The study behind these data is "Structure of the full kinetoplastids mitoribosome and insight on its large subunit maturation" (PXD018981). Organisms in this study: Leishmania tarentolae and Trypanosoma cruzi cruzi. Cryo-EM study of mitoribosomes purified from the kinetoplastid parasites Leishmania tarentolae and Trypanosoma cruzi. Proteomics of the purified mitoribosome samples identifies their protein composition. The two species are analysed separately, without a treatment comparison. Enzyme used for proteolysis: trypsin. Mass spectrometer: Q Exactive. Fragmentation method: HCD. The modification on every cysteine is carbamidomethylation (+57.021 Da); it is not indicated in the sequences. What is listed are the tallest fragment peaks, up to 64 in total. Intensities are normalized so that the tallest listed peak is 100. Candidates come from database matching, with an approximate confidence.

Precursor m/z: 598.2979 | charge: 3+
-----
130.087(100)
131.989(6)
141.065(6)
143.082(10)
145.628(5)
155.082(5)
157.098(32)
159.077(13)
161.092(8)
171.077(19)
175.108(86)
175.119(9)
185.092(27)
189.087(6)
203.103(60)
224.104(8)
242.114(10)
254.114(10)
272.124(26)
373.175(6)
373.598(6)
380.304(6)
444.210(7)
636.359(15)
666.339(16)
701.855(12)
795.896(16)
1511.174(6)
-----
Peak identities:
  175.119 y1 +R
  666.339 y13^2
  701.855 y14^2 +A
  795.896 y16^2 +ST
  203.103 b2 +TT
  636.359 y5-17
  185.092 b2-18
  272.124 b3-18
  373.175 b4-18
  444.210 b5-18
  175.108 a2
  141.065 int AS-18
  143.082 int AA
  159.077 int AS
  161.092 int TS-28
  171.077 int TS-18
  189.087 int TS
Likeliest peptide: TTSTASSTSSAASPPRQR
Assignment confidence: about even
Could also be: none
Observed mass: 1791.872 Da